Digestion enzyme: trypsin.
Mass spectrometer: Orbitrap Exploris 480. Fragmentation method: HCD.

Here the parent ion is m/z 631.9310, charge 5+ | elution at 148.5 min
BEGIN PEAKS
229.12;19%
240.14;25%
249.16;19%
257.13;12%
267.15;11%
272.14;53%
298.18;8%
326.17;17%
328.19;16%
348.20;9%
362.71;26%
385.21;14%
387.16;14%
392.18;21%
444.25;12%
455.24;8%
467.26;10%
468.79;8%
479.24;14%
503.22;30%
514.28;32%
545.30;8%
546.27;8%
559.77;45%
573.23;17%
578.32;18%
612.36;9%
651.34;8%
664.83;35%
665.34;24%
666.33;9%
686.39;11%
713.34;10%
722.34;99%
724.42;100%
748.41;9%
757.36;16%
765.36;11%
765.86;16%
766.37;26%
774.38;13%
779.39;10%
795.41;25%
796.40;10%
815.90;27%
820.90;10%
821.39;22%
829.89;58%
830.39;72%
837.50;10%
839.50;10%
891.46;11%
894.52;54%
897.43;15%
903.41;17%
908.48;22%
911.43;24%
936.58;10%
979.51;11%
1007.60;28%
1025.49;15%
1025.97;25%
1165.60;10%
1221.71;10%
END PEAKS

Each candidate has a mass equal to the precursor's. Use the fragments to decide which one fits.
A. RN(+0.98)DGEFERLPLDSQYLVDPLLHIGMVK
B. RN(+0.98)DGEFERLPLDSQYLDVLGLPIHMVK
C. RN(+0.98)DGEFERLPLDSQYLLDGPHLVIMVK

Answer: B
Matching the b and y ions to the spectrum gives 12 for A, 18 for B and 14 for C.

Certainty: confident
Matched peaks: internal-LD 229.12 | b2 272.14 | internal-PLD 326.17 | internal-LDV 328.19 | internal-PIH 348.20 | y6(2+) 362.71 | internal-DVLG 385.21 | b3 387.16 | internal-YLD 392.18 | internal-PIHM 479.24 | b8(2+) 503.22 | y4 514.28 | b9(2+) 559.77 | b5 573.23 | internal-PIHMV 578.32 | b11(2+) 664.83 | b12-18(2+) 713.34 | b12(2+) 722.34 | y6 724.42 | b13-17(2+) 757.36 | b13(2+) 765.86 | b14-18(2+) 820.90 | b14-17(2+) 821.39 | b14(2+) 829.89 | y7 837.50 | y8 894.52 | b15(2+) 911.43 | y9 1007.60 | b17(2+) 1025.49 | y11 1221.71